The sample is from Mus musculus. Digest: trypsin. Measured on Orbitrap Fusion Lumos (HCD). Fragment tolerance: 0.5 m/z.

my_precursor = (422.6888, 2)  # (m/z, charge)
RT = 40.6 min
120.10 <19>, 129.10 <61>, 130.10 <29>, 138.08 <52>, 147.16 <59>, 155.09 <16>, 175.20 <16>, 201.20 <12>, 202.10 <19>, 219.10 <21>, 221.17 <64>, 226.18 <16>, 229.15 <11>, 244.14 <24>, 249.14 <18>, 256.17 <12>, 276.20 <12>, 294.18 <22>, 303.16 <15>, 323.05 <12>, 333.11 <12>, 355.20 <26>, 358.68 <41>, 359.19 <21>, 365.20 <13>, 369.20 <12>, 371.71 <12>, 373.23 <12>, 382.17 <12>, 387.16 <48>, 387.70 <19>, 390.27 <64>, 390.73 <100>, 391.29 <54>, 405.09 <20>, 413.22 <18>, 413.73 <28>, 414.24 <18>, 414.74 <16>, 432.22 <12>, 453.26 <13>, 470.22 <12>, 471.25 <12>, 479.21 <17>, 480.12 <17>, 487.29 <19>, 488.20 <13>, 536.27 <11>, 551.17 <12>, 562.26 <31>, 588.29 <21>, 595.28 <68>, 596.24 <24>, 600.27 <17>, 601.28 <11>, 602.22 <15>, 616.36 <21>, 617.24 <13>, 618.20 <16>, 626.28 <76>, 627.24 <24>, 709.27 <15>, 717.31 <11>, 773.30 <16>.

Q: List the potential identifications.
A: AM(ox)M(ox)NAFK, 0.99

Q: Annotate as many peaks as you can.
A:
- F immonium, 120.10
- y(1)-H2O, 129.10
- y(1), 147.16
- b(2)-H2O, 201.20
- b(2), 219.10
- y(2)-H2O, 276.20
- y(2), 294.18
- y(3), 365.20
- y(6)++, 387.16
- prec-H2O++, 413.73
- y(4), 479.21
- b(4), 480.12
- b(5), 551.17
- y(5), 626.28
- y(5) isotope, 627.24
- y(6), 773.30